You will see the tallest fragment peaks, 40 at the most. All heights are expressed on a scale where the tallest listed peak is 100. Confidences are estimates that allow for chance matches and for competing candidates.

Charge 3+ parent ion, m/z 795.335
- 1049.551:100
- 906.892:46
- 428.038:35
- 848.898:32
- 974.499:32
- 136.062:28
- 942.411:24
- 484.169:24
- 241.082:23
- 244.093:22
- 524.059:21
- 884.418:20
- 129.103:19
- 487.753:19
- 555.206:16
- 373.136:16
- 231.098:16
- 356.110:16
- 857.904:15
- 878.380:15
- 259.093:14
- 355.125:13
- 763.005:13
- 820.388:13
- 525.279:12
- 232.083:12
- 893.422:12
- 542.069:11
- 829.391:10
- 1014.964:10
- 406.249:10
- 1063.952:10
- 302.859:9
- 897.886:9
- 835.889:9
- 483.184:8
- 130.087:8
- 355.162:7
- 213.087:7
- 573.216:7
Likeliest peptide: EENQAGPEATTS[Phospho]DPQDLDMKK
Estimated probability: 50%
Other contenders: EENQAGPEATT[Phospho]SDPQDLDMKK (confidence 20%); EENQAGPEAT[Phospho]TSDPQDLDMKK (confidence 20%)
Localization is not certain.
Species: Homo sapiens
Annotated peaks (first sequence): y16^2 = 906.892 | y8 = 974.499 | y17^2 = 942.411 | b4-NH3 = 484.169 | b2-H2O = 241.082 | EN internal = 244.093 | y1-H2O = 129.103 | y8^2 = 487.753 | b5-NH3 = 555.206 | b3 = 373.136 | a2 = 231.098 | b3-NH3 = 356.110 | y16-H3PO4^2 = 857.904 | y15^2 = 878.380 | b2 = 259.093 | b3-H2O = 355.125 | y17-H3PO4^2 = 893.422 | y15-H3PO4^2 = 829.391 | y3 = 406.249 | y16-H2O^2 = 897.886 | b4-H2O = 483.184 | y1-NH3 = 130.087 | AGPE internal = 355.162 | DP internal = 213.087

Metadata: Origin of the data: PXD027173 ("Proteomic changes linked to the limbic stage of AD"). Sample from Homo sapiens. The protease here was trypsin. The peptide ions were fragmented by HCD; the mass spectrometer was Q Exactive HF.